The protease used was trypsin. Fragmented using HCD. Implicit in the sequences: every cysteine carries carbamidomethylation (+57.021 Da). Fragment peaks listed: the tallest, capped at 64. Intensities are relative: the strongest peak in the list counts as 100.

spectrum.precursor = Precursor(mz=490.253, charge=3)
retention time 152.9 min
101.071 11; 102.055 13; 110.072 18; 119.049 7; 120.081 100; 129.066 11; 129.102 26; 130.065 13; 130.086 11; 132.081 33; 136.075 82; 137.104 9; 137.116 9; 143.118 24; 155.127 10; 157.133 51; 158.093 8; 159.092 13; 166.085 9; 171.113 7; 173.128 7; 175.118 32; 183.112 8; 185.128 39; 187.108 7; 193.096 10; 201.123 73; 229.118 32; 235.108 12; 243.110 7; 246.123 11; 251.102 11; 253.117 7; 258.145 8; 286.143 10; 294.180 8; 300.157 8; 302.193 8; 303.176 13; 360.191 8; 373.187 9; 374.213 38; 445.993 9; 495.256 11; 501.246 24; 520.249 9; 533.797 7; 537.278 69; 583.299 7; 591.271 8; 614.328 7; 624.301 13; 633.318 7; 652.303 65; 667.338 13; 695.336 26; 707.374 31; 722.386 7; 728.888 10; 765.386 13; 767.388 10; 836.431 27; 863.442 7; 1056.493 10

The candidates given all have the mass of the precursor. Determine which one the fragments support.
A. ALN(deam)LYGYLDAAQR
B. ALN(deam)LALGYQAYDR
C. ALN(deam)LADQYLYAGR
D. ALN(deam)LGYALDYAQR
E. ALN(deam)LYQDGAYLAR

The answer is D, ALN(deam)LGYALDYAQR. Matched b and y ions per candidate: 8 for A, 5 for B, 5 for C, 11 for D and 5 for E.

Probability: 0.99
Interpreted peaks:
imm(Q)	101.07
imm(Y)	136.08
a2	157.13
y1-NH3	158.09
y1	175.12
b2	185.13
b3	300.16
y2	303.18
y3	374.21
y4-NH3	520.25
y4	537.28
b6	633.32
y5	652.30
y6	765.39
y7	836.43
y9	1056.49